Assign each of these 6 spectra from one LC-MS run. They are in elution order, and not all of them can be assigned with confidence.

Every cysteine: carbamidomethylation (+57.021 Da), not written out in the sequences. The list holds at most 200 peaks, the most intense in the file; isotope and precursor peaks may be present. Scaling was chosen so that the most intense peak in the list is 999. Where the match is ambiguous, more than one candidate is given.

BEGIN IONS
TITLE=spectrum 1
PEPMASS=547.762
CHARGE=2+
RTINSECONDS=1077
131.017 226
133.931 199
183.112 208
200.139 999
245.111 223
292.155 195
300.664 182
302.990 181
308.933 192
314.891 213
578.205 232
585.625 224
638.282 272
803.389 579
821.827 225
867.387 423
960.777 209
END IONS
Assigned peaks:
  638.28 y5
  867.39 y7 +TQ
  803.39 y7-CH4SO
  200.14 a2
Possible peptides:
- NITQDQM[+15.9949]TK - 75%

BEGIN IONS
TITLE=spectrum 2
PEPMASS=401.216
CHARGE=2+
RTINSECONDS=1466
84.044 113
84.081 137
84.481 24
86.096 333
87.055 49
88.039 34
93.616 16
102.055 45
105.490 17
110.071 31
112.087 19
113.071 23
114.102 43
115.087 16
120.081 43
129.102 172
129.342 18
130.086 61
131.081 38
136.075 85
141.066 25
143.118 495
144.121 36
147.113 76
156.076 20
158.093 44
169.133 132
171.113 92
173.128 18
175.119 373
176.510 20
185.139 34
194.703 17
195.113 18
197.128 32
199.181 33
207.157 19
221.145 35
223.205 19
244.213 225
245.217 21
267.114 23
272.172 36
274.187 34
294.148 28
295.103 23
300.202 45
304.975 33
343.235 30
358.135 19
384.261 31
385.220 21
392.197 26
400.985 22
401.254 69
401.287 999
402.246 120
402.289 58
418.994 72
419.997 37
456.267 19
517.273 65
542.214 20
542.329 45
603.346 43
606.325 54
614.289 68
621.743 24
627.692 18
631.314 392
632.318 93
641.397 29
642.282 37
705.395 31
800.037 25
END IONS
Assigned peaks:
  175.12 y1 +R
  274.19 y2 +V
  517.27 y4 +DQ
  631.31 y5 +N
  171.11 b2 +GI
  158.09 y1-NH3
  385.22 y3-NH3
  614.29 y5-NH3
  143.12 a2
  358.14 NDQ internal
  84.04 immonium Q-NH3
  86.10 immonium L/I
  87.06 immonium N
  88.04 immonium D
  112.09 immonium R-NH3
  144.12 a2 isotope
  632.32 y5 isotope
Possible peptides:
- GINDQVR - 65%

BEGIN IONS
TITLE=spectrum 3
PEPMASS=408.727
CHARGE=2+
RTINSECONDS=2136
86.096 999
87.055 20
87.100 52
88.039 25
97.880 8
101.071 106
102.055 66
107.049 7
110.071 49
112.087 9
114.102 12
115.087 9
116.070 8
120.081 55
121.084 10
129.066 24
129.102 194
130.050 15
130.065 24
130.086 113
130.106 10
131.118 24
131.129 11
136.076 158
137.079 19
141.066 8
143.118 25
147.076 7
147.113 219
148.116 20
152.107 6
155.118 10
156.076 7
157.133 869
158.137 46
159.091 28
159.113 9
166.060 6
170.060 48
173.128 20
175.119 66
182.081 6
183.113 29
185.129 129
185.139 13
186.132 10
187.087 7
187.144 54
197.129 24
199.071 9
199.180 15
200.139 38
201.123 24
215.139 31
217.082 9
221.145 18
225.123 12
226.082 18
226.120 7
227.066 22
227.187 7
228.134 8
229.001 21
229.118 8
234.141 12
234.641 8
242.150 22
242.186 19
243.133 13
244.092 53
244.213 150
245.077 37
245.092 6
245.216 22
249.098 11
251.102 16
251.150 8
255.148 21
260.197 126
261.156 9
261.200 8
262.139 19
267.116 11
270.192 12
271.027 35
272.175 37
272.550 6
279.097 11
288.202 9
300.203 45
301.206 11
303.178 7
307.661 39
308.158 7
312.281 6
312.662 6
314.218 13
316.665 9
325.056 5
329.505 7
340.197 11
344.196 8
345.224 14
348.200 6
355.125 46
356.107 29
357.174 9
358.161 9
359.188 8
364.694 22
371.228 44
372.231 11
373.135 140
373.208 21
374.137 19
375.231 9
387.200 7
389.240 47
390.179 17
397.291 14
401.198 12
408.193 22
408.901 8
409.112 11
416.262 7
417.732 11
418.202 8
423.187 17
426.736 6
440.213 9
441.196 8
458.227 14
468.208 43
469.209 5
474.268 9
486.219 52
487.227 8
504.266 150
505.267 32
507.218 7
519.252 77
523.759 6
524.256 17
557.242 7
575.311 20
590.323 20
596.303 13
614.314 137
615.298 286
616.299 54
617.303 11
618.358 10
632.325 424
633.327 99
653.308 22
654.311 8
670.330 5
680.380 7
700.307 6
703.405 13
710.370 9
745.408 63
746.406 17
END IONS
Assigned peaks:
  147.11 y1 +K
  260.20 y2 +I
  389.24 y3 +E
  504.27 y4 +D
  632.33 y5 +Q
  316.67 y5++
  745.41 y6 +L
  373.21 y6++
  185.13 b2 +AL
  129.10 y1-H2O
  130.09 y1-NH3
  242.19 y2-H2O
  371.23 y3-H2O
  614.31 y5-H2O
  615.30 y5-NH3
  307.66 y5-H2O++
  364.69 y6-NH3++
  653.31 b6-NH3
  157.13 a2
  215.14 EI-CO internal
  217.08 DE-CO internal
  225.12 EI-H2O internal
  227.07 DE-H2O internal
  242.15 LQ internal
  243.13 EI internal
  244.09 QD internal
  245.08 DE internal
  355.13 QDE-H2O internal
  357.17 LQD internal
  358.16 DEI internal
  373.14 QDE internal
  486.22 LQDE internal
  86.10 immonium L/I
  88.04 immonium D
  101.07 immonium Q
  102.06 immonium E
  87.10 immonium L/I isotope
  148.12 y1 isotope
  158.14 a2 isotope
  186.13 b2 isotope
  261.20 y2 isotope
  372.23 y3-H2O isotope
  374.14 QDE internal isotope
  487.23 LQDE internal isotope
  505.27 y4 isotope
  616.30 y5-NH3 isotope
  617.30 y5-NH3 2nd isotope
  633.33 y5 isotope
  654.31 b6-NH3 isotope
  746.41 y6 isotope
Possible peptides:
- ALQDEIK - 95%
Formula: C35H61N9O13 | Intensity explained: 71% | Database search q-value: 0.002 | Order not fixed by the main ion series: none

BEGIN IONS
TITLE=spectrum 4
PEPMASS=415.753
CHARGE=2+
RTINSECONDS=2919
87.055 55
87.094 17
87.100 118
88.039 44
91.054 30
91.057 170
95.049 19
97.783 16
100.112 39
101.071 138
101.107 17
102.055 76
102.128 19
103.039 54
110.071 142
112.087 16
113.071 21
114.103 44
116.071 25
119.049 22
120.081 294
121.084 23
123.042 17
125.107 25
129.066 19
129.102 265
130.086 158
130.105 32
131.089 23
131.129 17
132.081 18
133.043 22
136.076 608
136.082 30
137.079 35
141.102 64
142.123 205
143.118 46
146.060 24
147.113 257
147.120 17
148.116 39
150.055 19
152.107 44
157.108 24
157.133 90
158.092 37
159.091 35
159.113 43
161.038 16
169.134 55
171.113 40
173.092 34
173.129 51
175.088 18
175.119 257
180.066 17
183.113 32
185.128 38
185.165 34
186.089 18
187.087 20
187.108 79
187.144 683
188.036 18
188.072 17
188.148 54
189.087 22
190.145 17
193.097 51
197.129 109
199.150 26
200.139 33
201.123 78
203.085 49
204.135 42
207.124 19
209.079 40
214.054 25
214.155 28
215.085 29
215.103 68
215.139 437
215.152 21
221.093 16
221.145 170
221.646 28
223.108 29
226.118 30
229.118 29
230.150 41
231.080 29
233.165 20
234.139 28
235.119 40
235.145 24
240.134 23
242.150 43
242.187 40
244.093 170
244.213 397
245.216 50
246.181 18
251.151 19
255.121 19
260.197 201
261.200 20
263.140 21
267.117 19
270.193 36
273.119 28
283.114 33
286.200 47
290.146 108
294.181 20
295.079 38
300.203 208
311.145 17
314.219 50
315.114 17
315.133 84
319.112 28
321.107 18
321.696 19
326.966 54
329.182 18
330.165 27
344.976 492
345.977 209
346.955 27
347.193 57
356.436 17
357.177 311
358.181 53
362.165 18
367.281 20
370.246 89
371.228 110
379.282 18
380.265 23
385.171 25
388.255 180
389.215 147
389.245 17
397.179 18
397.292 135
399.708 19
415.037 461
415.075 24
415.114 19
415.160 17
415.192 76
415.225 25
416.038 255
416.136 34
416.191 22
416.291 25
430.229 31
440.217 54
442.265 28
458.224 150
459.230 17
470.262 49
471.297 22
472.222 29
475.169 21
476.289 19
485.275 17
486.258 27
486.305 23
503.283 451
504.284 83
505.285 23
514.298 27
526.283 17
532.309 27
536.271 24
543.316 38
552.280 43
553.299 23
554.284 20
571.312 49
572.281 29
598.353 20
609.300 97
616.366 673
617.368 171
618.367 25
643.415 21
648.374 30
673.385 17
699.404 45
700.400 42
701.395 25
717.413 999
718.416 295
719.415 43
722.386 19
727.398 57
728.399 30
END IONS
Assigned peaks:
  147.11 y1 +K
  260.20 y2 +L
  388.26 y3 +Q
  503.28 y4 +D
  616.37 y5 +I
  717.41 y6 +T
  215.14 b2 +IT
  571.31 b5 +IDQ
  129.10 y1-H2O
  130.09 y1-NH3
  242.19 y2-H2O
  370.25 y3-H2O
  371.23 y3-NH3
  485.28 y4-H2O
  486.26 y4-NH3
  598.35 y5-H2O
  699.40 y6-H2O
  197.13 b2-H2O
  553.30 b5-H2O
  554.28 b5-NH3
  187.14 a2
  543.32 a5
  330.17 TID internal
  357.18 IDQ internal
  458.22 TIDQ internal
  470.26 IDQL internal
  88.04 immonium D
  101.07 immonium Q
  101.11 immonium K
  130.11 y1-H2O isotope
  131.09 y1-NH3 isotope
  148.12 y1 isotope
  188.15 a2 isotope
  261.20 y2 isotope
  358.18 IDQ internal isotope
  459.23 TIDQ internal isotope
  504.28 y4 isotope
  505.29 y4 2nd isotope
  617.37 y5 isotope
  618.37 y5 2nd isotope
  718.42 y6 isotope
  719.42 y6 2nd isotope
Possible peptides:
- ITIDQLK - 50%
- ITLDQLK - 50%
Leucine and isoleucine cannot be told apart here.

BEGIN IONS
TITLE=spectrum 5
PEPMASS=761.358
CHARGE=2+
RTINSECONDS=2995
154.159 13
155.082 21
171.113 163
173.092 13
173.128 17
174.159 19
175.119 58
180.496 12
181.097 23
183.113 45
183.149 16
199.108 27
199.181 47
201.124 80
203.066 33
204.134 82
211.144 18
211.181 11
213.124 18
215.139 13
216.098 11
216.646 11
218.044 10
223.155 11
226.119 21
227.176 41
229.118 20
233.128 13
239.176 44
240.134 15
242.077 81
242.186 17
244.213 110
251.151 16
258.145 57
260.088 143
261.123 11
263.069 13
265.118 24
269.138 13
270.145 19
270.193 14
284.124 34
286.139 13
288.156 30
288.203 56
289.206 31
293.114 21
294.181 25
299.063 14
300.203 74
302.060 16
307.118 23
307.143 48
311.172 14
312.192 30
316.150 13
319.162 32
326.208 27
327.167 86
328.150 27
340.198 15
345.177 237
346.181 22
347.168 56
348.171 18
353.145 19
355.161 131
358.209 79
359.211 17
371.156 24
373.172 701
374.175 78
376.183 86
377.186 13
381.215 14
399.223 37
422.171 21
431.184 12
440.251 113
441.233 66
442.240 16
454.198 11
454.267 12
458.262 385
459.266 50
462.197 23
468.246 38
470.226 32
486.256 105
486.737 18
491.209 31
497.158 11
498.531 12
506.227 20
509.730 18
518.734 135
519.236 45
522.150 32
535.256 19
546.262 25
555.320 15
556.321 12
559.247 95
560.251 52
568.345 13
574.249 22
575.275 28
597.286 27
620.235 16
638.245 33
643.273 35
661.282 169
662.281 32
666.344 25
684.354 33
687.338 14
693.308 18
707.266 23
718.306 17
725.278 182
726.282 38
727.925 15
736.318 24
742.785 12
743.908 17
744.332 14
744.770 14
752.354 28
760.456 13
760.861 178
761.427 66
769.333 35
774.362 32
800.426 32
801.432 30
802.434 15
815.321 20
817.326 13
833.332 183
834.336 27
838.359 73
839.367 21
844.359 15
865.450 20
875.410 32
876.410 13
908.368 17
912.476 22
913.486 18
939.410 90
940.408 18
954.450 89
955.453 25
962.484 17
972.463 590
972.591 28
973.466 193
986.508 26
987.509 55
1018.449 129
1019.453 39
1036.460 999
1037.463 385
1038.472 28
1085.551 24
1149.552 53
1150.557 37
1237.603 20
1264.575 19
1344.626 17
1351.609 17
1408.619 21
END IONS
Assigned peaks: no assignments
Possible peptides: unassigned

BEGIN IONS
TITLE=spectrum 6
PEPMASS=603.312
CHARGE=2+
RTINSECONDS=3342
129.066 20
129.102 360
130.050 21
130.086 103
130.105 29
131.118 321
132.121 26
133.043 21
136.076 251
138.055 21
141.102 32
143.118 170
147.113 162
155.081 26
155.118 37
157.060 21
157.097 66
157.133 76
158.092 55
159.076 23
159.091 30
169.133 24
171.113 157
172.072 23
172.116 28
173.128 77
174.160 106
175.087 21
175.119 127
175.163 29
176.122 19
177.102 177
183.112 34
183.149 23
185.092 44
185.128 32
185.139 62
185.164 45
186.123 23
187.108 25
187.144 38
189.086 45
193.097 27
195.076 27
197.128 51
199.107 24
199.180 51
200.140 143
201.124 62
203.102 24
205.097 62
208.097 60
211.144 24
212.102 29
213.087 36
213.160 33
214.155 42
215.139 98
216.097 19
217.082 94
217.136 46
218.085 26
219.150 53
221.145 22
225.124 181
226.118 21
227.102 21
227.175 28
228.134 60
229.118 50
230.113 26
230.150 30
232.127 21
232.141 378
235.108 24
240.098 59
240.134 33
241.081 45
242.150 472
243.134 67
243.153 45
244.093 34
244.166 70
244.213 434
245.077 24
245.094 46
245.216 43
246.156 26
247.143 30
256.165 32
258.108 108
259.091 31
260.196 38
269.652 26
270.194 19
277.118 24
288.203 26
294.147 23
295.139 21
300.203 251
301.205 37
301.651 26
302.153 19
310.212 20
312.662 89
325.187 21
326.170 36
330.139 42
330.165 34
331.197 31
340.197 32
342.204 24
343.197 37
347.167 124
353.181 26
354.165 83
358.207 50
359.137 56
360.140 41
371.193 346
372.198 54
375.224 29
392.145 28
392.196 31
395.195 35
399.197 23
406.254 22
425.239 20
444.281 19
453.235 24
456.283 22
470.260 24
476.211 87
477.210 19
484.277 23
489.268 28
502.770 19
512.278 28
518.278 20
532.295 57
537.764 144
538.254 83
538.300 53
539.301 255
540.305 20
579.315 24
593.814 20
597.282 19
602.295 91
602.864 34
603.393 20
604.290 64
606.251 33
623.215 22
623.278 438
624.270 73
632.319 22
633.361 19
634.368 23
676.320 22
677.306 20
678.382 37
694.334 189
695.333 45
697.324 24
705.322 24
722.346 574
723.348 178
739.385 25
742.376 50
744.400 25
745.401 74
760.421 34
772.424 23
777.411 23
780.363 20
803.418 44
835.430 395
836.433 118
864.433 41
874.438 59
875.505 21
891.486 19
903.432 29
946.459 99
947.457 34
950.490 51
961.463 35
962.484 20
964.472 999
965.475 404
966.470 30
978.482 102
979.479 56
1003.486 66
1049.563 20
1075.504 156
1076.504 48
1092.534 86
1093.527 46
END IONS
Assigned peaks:
  147.11 y1 +K
  835.43 y7
  964.47 y8 +E
  1092.53 y9 +Q
  242.15 b2 +LQ
  371.19 b3 +E
  129.10 y1-H2O
  130.09 y1-NH3
  946.46 y8-H2O
  1075.50 y9-NH3
  537.76 y9-H2O++
  538.25 y9-NH3++
  225.12 b2-NH3
  353.18 b3-H2O
  354.17 b3-NH3
  214.16 a2
  343.20 a3
  130.11 y1-H2O isotope
  243.15 b2 isotope
  372.20 b3 isotope
  836.43 y7 isotope
  947.46 y8-H2O isotope
  965.48 y8 isotope
  966.47 y8 2nd isotope
  1076.50 y9-NH3 isotope
Possible peptides:
- LQEEVNKMSK - 40%

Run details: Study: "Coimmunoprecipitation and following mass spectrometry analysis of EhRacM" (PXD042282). Taxonomy: Entamoeba histolytica HM-1:IMSS. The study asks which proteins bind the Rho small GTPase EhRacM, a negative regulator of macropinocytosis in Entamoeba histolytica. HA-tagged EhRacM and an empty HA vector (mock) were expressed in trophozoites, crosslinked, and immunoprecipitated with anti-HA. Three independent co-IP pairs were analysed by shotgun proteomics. Recorded for this sample: strain: HM-1:IMSS; material: trophozoites; genotype: HA-EhRacM overexpression; treatment: DSP crosslinking; medium: BIS medium; extract: anti-HA co-immunoprecipitation eluate. Digestion was done with trypsin. Spectra were acquired on Orbitrap Fusion Lumos.